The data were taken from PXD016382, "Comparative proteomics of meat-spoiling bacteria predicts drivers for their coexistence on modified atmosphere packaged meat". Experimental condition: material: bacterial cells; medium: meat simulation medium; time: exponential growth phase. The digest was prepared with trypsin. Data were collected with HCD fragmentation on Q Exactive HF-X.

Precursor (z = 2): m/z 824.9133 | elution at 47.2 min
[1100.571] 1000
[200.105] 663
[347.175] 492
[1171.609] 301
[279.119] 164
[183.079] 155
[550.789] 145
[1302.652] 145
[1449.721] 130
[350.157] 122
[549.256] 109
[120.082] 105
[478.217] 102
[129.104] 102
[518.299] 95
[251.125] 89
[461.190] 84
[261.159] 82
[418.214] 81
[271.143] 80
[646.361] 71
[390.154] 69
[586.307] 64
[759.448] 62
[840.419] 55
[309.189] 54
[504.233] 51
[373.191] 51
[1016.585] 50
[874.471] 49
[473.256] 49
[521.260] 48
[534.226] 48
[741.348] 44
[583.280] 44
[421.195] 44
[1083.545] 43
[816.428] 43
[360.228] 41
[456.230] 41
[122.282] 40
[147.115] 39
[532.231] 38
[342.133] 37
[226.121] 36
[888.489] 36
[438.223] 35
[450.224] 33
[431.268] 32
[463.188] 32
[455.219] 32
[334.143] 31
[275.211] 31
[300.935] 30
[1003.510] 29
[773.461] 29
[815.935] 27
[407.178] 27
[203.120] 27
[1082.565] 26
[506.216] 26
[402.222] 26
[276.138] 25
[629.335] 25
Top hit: AQFMAPEDIQSAVNK 99%
Modifications: none
Calculated monoisotopic mass: 1647.7927 Da
Error: +11.8 ppm
Bond coverage: 13 of 14
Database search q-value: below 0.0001
From protein: 3-deoxy-8-phosphooctulonate synthase (kdsA, A0AB35FZK8)
Residues whose order the peaks leave open: A1-Q2
Annotation: 120.082 -> immonium F, 129.104 -> y1-H2O, 147.115 -> y1, 183.079 -> b2-NH3, 200.105 -> b2, 251.125 -> internal FM-CO, 261.159 -> y2, 276.138 -> internal QF, 279.119 -> internal FM, 342.133 -> internal PED, 347.175 -> b3, 350.157 -> internal FMA, 360.228 -> y3, 407.178 -> internal QFM, 431.268 -> y4, 450.224 -> a4, 455.219 -> internal PEDI, 461.190 -> b4-NH3, 478.217 -> b4, 518.299 -> y5, 521.260 -> a5, 532.231 -> b5-NH3, 549.256 -> b5, 550.789 -> y10++, 583.280 -> internal PEDIQ, 586.307 -> y11++, 629.335 -> y6-NH3, 646.361 -> y6, 759.448 -> y7, 874.471 -> y8, 1003.510 -> y9, 1082.565 -> y10-H2O, 1083.545 -> y10-NH3, 1100.571 -> y10, 1171.609 -> y11, 1302.652 -> y12, 1449.721 -> y13